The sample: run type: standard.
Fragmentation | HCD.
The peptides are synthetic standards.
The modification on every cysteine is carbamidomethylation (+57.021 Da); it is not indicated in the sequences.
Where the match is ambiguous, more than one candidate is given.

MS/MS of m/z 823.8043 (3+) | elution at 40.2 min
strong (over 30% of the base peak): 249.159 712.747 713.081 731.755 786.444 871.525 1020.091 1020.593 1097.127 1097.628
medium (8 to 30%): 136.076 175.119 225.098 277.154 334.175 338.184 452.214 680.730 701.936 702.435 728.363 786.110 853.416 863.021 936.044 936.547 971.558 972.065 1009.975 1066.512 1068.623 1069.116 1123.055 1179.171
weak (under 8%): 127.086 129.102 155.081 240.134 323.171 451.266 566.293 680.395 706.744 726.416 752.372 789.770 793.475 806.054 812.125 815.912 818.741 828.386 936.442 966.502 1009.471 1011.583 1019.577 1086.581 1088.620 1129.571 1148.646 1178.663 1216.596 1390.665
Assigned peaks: 175.119 y1 +R, 701.936 y12++, 871.525 y15++ +PLE, 936.044 y16++ +E, 971.558 y17++ +A, 1020.091 y18++ +P, 1068.623 y19++ +P, 712.747 y19+++, 1097.127 y20++ +G, 731.755 y20+++, 1178.663 y21++ +Y, 786.110 y21+++, 277.154 b2 +IY, 334.175 b3 +G, 728.363 b7, 863.021 y15-NH3++, 1011.583 y18-NH3++, 1088.620 y20-NH3++, 249.159 a2, 323.171 GPPA internal, 136.076 imm. Y, 702.435 y12++ M+1, 713.081 y19+++ M+1, 786.444 y21+++ M+1, 936.547 y16++ M+1, 972.065 y17++ M+1, 1020.593 y18++ M+1, 1069.116 y19++ M+1, 1097.628 y20++ M+1, 1179.171 y21++ M+1
Best hit: IYGPPAEPLEPTRPLPTLPVRR (prob. 90%)
Modified residues: none
Molecular formula: C114H185N31O30
Share of listed intensity explained: 78%
Observed mass: 2468.391 Da
Residues the ladder does not order: P8-E10, P11-R21